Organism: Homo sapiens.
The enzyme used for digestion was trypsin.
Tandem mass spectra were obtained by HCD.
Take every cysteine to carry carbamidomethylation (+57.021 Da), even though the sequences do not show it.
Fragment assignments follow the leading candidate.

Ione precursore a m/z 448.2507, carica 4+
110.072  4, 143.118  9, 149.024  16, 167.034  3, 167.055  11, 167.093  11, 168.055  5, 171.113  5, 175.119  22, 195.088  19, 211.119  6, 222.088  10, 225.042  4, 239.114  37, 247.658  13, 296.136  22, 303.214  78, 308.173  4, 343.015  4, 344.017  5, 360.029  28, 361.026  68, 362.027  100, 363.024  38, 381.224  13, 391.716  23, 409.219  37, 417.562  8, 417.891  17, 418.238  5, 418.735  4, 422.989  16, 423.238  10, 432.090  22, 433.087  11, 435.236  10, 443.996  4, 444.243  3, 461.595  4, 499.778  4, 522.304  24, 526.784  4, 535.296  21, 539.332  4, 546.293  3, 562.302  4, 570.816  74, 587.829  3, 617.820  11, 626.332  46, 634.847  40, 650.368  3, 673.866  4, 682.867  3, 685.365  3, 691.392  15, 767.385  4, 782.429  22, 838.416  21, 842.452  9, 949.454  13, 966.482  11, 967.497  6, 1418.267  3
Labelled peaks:
y1: 175.119
y2: 303.214
y3: 418.238
y4: 546.293
y7: 842.452
y8^2: 499.778
y9^2: 535.296
y10^2: 570.816
y11^2: 634.847
y12^2: 691.392
y15^4: 422.989
b2: 239.114
b3: 296.136
b4: 409.219
b5: 522.304
b6: 650.368
y9-NH3^2: 526.784
y10-NH3^2: 562.302
y11-NH3^2: 626.332
y12-NH3^2: 682.867
a2: 211.119
a4: 381.224
precursor-NH3^4: 443.996
int(GL-CO): 143.118
int(HG-CO): 167.093
int(GL): 171.113
int(HG): 195.088
int(HGL): 308.173
imm H: 110.072
y15^4 isotope: 423.238
precursor-NH3^4 isotope: 444.243
ID: THGLLQAARPQAQDKR
Confidence: 99%
Could also be: none
Mods: none; Molecular formula: C75H128N28O23; Theoretical neutral mass: 1788.9707 Da; Mass error: +1.7 ppm; Explained intensity: 52%; Bond coverage: 13 of 15; Order taken from the database: P10-A12